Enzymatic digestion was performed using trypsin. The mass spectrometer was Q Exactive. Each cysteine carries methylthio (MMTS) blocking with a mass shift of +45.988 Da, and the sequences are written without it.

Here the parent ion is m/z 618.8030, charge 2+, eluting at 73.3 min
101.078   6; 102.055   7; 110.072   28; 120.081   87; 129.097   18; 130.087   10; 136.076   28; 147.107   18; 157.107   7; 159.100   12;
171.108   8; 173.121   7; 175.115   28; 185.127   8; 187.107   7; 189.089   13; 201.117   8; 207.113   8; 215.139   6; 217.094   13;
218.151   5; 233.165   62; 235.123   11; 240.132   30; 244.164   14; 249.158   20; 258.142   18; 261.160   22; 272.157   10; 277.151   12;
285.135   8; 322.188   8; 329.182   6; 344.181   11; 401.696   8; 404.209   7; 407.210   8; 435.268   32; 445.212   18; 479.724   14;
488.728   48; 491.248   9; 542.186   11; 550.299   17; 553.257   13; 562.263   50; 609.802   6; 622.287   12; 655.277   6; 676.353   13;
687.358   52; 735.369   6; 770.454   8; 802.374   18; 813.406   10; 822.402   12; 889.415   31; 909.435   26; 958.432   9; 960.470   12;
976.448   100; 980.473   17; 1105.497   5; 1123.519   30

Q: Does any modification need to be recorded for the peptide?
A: No modifications to list.

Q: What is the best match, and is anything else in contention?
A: IFSSDHDIFR [0.99]

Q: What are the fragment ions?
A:
| m/z | ion |
|---|---|
| 976.448 | y(8) |
| 120.081 | immonium F |
| 233.165 | a(2) |
| 687.358 | y(5) |
| 562.263 | y(9)^2 |
| 488.728 | y(8)^2 |
| 435.268 | y(3) |
| 889.415 | y(7) |
| 1123.519 | y(9) |
| 110.072 | immonium H |
| 261.160 | b(2) |
| 445.212 | y(7)^2 |
| 550.299 | y(4) |
| 479.724 | y(8)-18^2 |
| 553.257 | y(9)-18^2 |
| 344.181 | y(5)^2 |
| 958.432 | y(8)-18 |
| 322.188 | y(2) |
| 401.696 | y(6)^2 |
| 157.107 | y(1)-18 |
| 609.802 | precursor-18^2 |
| 1105.497 | y(9)-18 |
Probably co-isolated: GSLASSIMSGEAK/2 at m/z 619.30, with y(2) 218.151, b(4) 329.182, y(5) 491.248, y(6) 622.287, y(7) 735.369, y(8) 822.402, y(9) 909.435, y(10) 980.473